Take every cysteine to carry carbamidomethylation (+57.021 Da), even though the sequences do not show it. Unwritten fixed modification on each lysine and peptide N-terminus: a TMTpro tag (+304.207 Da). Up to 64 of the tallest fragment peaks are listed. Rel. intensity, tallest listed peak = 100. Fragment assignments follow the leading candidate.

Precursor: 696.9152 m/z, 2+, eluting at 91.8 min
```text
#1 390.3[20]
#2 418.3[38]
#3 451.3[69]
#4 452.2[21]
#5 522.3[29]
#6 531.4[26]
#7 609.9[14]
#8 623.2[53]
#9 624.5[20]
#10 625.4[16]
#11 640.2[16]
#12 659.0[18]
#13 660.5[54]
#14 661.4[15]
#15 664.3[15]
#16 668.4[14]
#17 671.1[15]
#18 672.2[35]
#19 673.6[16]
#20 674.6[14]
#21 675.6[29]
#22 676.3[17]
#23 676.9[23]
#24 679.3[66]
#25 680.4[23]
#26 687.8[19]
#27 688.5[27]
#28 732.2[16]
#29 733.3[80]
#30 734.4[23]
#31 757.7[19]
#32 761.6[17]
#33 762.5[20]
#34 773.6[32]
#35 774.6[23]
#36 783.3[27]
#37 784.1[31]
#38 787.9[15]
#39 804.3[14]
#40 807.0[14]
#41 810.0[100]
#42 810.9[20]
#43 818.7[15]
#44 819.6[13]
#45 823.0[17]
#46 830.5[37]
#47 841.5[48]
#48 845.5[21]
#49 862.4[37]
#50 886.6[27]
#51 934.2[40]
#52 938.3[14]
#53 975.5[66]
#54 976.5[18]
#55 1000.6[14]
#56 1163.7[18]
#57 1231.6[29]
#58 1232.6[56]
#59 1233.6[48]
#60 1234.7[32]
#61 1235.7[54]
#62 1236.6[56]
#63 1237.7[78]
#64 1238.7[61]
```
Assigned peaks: 733.3 is y6, 862.4 is y7, 975.5 is y8, 418.3 is b1, 531.4 is b2, 660.5 is b3, 773.6 is b4, 886.6 is b5, 1000.6 is b6, 390.3 is a1, 687.8 is prec-H2O++, 661.4 is b3 isotope, 734.4 is y6 isotope, 976.5 is y8 isotope
Candidate: LIEILNSMR
Certainty: 99%
PTMs: only the fixed ones
Molecular formula: C55[13C]7H110N14[15N]2O17S
Calculated mass: 1391.8131 Da
Mass error: +2.0 ppm
Explained intensity: 24%
Bond coverage: 6 of 8
Protein match: CBP80/20-dependent translation initiation factor (CTIF, O43310)
Protein positions: 375-383
Taxon: Homo sapiens
Precursor neutral mass: 1391.816 Da

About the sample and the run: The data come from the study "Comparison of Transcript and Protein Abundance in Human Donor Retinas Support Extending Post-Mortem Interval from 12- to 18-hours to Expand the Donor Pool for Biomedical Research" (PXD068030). The sample comes from Homo sapiens. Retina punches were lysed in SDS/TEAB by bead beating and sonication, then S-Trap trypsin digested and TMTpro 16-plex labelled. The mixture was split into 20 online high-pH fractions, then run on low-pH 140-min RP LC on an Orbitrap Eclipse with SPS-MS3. Sample conditions: material: retina (macular punch inferior to fovea); mixed in multiplex: post-mortem interval 12 h and 18 h, 7 donors; fraction: high pH fraction 35% acetonitrile. The peptides come from proteins digested with trypsin. Instrument used: Orbitrap Eclipse. Fragmentation used: CID. Fragments were measured at unit resolution, so match them within 0.5 m/z.